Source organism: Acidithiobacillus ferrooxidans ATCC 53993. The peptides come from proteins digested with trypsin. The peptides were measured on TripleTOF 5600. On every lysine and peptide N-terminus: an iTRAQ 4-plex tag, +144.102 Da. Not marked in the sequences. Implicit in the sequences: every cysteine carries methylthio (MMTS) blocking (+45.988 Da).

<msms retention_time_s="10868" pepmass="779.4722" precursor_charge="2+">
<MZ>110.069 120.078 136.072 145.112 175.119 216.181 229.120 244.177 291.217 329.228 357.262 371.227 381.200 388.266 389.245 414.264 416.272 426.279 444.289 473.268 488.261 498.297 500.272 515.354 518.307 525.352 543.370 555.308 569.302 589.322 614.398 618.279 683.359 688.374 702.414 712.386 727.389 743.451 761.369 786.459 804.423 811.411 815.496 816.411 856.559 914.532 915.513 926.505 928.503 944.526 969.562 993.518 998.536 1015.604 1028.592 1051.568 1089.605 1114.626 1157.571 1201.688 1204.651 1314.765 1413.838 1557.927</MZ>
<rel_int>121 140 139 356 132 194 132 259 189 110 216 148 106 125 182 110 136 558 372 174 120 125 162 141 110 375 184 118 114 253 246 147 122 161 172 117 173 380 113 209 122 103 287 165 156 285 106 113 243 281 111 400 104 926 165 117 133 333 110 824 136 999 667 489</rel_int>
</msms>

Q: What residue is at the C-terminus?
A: Arginine, symbol R.

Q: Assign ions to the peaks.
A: 175.119 (y1 +R), 389.245 (y3 +TI), 589.322 (y5 +AE), 702.414 (y6 +L), 815.496 (y7 +L), 944.526 (y8 +E), 1114.626 (y10 +VA), 1201.688 (y11 +S), 1314.765 (y12 +L), 244.177 (b1 +V), 357.262 (b2 +L), 444.289 (b3 +S), 543.370 (b4 +V), 614.398 (b5 +A), 743.451 (b6 +E), 998.536 (y9-NH3), 426.279 (b3-H2O), 525.352 (b4-H2O), 216.181 (a1), 1557.927 (p), 371.227 (int. LSVA)

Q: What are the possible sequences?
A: VLSVAELLAETIR (confidence 99%)

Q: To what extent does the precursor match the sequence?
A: Since the calculated m/z is 779.4702, the error works out to +2.5 ppm.

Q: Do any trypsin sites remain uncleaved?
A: Zero.